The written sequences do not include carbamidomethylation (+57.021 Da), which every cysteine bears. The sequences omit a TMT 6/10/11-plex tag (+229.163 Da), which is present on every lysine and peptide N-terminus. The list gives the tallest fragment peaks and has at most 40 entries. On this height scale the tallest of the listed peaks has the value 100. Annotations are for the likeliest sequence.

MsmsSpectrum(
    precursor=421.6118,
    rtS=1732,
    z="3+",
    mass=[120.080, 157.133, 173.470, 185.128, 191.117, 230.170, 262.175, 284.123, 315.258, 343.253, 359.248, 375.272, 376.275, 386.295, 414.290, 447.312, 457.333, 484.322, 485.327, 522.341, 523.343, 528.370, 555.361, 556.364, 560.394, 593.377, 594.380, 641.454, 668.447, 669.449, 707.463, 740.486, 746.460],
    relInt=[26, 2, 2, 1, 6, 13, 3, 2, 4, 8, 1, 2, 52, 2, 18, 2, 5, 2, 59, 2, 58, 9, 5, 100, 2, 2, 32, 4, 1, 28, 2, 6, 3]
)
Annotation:
376.275: y1+ +K
523.343: y2+ +F
262.175: y2++
594.380: y3+ +A
707.463: y4+ +L
343.253: b1+ +L
414.290: b2+ +A
485.327: b3+ +A
556.364: b4+ +A
669.449: b5+ +L
740.486: b6+ +A
359.248: y1-NH3+
315.258: a1+
386.295: a2+
457.333: a3+
528.370: a4+
641.454: a5+
157.133: int AL-CO
185.128: int AL
120.080: immonium F
230.170: whole tag
First choice: LAAALAFK
Assignment confidence: very high
Other contenders: none in contention
Monoisotopic mass: 1261.8164 Da
Mass error: -2.2 ppm
Intensity explained: 93%
Bond coverage: 7 of 7
Protein match: Importin N-terminal domain-containing protein (CTHT_0061850, G0SFF4)
Taxon: Chaetomium thermophilum
Residues whose order the peaks leave open: none

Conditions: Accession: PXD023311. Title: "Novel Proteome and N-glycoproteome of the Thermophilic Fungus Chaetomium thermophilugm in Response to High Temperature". Source organism: Thermochaetoides thermophila. The peptides come from proteins digested with trypsin. Instrument and fragmentation method: Q Exactive Plus, HCD.